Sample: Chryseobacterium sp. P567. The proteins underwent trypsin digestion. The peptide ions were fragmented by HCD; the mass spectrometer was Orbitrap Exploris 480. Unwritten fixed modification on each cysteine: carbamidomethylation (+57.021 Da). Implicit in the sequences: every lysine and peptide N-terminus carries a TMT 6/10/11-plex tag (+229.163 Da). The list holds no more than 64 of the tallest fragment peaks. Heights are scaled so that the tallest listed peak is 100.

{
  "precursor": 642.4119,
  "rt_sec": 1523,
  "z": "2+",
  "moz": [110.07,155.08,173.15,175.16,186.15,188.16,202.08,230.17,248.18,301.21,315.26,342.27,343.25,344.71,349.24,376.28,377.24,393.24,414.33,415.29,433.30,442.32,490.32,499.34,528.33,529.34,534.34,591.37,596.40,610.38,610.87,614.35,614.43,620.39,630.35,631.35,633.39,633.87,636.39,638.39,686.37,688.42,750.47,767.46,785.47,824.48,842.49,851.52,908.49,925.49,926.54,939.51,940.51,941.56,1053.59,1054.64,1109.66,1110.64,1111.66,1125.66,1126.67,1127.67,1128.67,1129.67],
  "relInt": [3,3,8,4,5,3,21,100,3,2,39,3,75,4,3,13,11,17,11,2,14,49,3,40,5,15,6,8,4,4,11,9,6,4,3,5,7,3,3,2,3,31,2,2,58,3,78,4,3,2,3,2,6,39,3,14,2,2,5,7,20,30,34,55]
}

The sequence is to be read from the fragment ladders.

The precursor at m/z 642.4119 with charge 2+ has a neutral mass of 1282.809 Da.

y ladder, read from the C-terminal end, beginning with water plus a proton (19.018):
y1 376.28: +357.26 = K(+229.16)
y2 433.30: +57.02 = G
y3 534.34: +101.04 = T
y4 591.37: +57.03 = G
y5 688.42: +97.05 = P
y6 785.47: +97.05 = P
y7 842.49: +57.02 = G
y8 941.56: +99.07 = V
MH+ exceeds the last y ion by 342.26, corresponding to L/I with the terminal +229.16

b series from the N-terminal end, starting value H+ (1.007):
b1 343.25: +342.24 = L/I with the terminal +229.16
b2 442.32: +99.07 = V
b3 499.34: +57.02 = G
b4 596.40: +97.06 = P
b6 750.47: +154.07 = possibly G + P
b7 851.52: +101.05 = T
What remains between the final b ion and the whole peptide (MH+, less water)? 414.29 = possibly G + K(+229.16)

Answer: the peptide is LVGPPGTGK, with calculated mass 1282.801 Da. The steps do not tell L from I, so the letters chosen there are not shown by the ladders.

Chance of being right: 90%
Annotation: 155.08 is internal GP, 230.17 is tag ion, 315.26 is a1, 343.25 is b1, 344.71 is y5++, 376.28 is y1, 393.24 is y6++, 414.33 is a2, 433.30 is y2, 442.32 is b2, 499.34 is b3, 534.34 is y3, 591.37 is y4, 596.40 is b4, 688.42 is y5, 750.47 is b6, 767.46 is y6-H2O, 785.47 is y6, 824.48 is y7-H2O, 842.49 is y7, 851.52 is b7, 941.56 is y8